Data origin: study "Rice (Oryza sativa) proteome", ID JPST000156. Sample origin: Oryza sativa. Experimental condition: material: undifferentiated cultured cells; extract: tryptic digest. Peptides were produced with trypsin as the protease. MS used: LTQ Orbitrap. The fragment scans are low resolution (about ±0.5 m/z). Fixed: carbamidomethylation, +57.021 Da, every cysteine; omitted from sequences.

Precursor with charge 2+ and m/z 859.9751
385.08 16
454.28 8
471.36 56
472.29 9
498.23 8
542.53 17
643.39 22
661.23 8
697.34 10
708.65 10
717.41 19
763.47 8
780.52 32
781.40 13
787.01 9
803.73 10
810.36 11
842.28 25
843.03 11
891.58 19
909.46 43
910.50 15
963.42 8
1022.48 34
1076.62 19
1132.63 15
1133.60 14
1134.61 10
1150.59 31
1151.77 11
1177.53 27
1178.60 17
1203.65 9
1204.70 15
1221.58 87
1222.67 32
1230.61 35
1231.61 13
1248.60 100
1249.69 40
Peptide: IGDLVAQIEHTAPNLK
Confidence: 0.99
Molecular formula: C76H127N21O24; Monoisotopic mass: 1717.9363 Da; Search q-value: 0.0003; Residues the ladder does not order: G2-D3, L4-V5, P13-L15
Ion assignments: 471.36 is y4 | 542.53 is y5 | 643.39 is y6 | 780.52 is y7 | 909.46 is y8 | 1022.48 is y9 | 1150.59 is y10 | 1221.58 is y11 | 717.41 is y13++ | 803.73 is y15++ | 498.23 is b5 | 697.34 is b7 | 810.36 is b8 | 1076.62 is b10 | 1177.53 is b11 | 1248.60 is b12 | 787.01 is b15++ | 454.28 is y4-NH3 | 763.47 is y7-NH3 | 1132.63 is y10-H2O | 1203.65 is y11-H2O | 1204.70 is y11-NH3 | 1230.61 is b12-H2O | 472.29 is y4 13C | 781.40 is y7 13C | 910.50 is y8 13C | 1151.77 is y10 13C | 1178.60 is b11 13C | 1222.67 is y11 13C | 1249.69 is b12 13C